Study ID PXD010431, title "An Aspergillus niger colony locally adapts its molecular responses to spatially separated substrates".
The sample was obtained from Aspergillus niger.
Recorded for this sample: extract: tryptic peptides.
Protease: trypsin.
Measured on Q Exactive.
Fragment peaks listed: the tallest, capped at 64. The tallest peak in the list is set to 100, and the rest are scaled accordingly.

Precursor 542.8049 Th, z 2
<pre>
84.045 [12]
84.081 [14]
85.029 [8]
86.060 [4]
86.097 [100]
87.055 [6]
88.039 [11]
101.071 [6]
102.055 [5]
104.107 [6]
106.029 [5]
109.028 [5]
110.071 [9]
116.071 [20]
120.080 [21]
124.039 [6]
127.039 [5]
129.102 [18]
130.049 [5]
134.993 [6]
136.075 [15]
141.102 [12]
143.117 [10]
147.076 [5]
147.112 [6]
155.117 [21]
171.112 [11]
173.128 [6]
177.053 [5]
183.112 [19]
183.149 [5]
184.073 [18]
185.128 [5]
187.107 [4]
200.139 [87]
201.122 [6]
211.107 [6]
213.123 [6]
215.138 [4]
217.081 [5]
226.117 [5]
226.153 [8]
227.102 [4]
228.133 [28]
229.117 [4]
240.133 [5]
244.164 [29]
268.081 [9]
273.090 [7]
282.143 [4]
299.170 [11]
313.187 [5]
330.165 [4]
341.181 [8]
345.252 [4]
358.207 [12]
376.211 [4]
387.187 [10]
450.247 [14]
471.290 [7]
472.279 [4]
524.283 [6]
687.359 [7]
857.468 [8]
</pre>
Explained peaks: y1 = 147.11 | y2 = 244.16 | y3 = 358.21 | y4 = 471.29 | y6 = 687.36 | y8 = 857.47 | b2 = 228.13 | b3 = 299.17 | y1-H2O = 129.10 | y2-H2O = 226.15 | y3-NH3 = 341.18 | b2-NH3 = 211.11 | b3-NH3 = 282.14 | a1 = 87.06 | a2 = 200.14 | int AV-CO = 143.12 | int AV = 171.11 | int VT-CO = 173.13 | int VT-H2O = 183.11 | int IA = 185.13 | int VT = 201.12 | int TD = 217.08 | int DI = 229.12 | int TDI = 330.17 | int AVTD = 387.19 | imm K-NH3 = 84.08 | imm L/I = 86.10 | imm D = 88.04
Peptide call: NIAVTDINPK
Conf.: high, 99%
Modified residues: none
Elemental formula: C47H81N13O16
Theoretical neutral mass: 1083.5924 Da
Precursor neutral mass: 1083.595 Da